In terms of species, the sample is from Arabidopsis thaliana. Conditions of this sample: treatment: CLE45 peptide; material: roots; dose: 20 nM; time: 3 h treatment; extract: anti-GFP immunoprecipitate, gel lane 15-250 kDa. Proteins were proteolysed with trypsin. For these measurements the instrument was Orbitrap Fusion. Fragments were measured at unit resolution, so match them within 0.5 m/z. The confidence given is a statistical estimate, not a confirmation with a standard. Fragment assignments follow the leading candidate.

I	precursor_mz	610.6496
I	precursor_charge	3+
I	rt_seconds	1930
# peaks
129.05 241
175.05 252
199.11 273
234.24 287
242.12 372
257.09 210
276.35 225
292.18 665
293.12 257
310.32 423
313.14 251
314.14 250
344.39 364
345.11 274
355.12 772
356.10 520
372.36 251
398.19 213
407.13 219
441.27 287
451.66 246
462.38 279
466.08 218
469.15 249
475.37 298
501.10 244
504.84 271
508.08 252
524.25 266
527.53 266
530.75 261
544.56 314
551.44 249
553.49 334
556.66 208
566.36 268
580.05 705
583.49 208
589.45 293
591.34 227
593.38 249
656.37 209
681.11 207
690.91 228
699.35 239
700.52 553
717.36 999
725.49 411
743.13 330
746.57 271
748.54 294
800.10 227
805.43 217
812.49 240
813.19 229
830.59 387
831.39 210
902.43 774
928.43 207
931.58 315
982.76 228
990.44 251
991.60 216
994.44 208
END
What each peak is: 234.24 y2+; 475.37 y4+; 589.45 y5+; 717.36 y6+; 830.59 y7+; 931.58 y8+; 242.12 b2+; 441.27 b4+; 812.49 b7+; 501.10 b9++ or y9-H2O++
Sequences that fit:
1) LQAQQQDSTIQNLQSK 99%
Calculated mass: 1828.9279 Da; Precursor error: -0.5 ppm; Share of listed intensity explained: 19%; Cleavages seen: 9 of 15; Neutral mass: 1828.927 Da; Order not shown by the fragments: L1-Q2, A3-Q4, Q5-D7, L13-Q14, S15-K16